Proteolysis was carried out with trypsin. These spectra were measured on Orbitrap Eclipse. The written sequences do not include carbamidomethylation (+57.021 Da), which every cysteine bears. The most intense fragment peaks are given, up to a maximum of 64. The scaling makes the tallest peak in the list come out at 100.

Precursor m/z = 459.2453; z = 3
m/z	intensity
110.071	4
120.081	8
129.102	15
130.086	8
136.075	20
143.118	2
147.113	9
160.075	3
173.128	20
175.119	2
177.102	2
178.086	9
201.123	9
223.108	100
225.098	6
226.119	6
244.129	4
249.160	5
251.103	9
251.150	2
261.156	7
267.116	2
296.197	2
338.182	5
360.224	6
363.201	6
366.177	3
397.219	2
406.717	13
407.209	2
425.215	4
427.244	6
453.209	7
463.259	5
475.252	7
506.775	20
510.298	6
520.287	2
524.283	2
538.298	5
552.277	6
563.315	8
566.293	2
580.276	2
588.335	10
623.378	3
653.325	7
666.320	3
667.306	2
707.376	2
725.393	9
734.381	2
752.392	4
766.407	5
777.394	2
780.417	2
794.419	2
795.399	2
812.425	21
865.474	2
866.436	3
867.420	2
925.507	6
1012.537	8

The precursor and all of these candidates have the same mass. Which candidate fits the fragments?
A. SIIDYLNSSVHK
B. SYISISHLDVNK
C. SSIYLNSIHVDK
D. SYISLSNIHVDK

B fits best. b and y ion matches: 2 for A, 15 for B, 5 for C and 11 for D.

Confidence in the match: 99%
Peak identities: 110.07 -> H immonium, 129.10 -> y(1)-H2O, 130.09 -> y(1)-NH3, 136.08 -> Y immonium, 147.11 -> y(1), 173.13 -> int IS-CO, 201.12 -> int IS, 223.11 -> a(2), 225.10 -> int SH, 244.13 -> y(2)-NH3, 251.10 -> b(2), 251.15 -> int HL, 261.16 -> y(2), 338.18 -> int ISH, 360.22 -> y(3), 363.20 -> y(6)²⁺, 366.18 -> int HLD, 406.72 -> y(7)²⁺, 425.22 -> int SISH, 453.21 -> int SHLD, 463.26 -> y(8)²⁺, 475.25 -> y(4), 506.78 -> y(9)²⁺, 563.32 -> y(10)²⁺, 588.34 -> y(5), 725.39 -> y(6), 794.42 -> y(7)-H2O, 795.40 -> y(7)-NH3, 812.43 -> y(7), 925.51 -> y(8), 1012.54 -> y(9)